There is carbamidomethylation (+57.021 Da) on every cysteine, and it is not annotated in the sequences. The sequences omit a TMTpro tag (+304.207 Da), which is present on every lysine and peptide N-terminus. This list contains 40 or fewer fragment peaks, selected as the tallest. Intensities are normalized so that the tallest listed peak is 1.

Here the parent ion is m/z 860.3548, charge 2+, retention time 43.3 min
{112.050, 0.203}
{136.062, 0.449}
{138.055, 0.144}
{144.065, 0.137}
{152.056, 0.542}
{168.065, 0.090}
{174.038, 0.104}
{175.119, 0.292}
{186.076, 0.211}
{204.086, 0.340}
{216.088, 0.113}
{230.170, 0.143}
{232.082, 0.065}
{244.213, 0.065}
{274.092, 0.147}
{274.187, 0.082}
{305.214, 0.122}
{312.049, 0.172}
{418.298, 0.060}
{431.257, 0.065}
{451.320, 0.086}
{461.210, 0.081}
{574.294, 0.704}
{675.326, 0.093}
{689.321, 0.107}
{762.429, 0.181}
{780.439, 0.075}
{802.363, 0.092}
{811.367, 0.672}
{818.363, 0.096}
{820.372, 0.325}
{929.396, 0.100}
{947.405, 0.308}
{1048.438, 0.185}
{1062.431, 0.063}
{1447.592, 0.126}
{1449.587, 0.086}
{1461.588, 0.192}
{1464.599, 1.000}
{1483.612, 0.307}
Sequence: GS(+79.97)EDEEDLGGGDR
Assignment confidence: firm, 99%
PTMs: phosphorylation on S2 | Explained intensity: 34% | Cleavages seen: 7 of 12 | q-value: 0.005 | Source protein: Protein SAAL1 (Saal1, Q9D2C2) | Protein positions: 13-25 | Observed mass: 1718.695 Da
Ion assignments: {"175.119": "y1", "461.210": "y5", "574.294": "y6", "689.321": "y7", "818.363": "y8", "947.405": "y9", "1062.431": "y10", "929.396": "y9-H2O", "431.257": "b2-H3PO4", "675.326": "b4-H3PO4", "1048.438": "b7-H3PO4", "811.367": "prec-H3PO4++", "305.214": "whole tag"}

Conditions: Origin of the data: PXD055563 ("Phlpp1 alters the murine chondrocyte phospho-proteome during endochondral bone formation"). The sample is from Mus musculus. Sample details: material: chondrocytes; extract: phosphopeptide enriched (Fe-NTA); fraction: 06. Digestion of the proteins employed trypsin. The spectra were recorded on Orbitrap Fusion Lumos.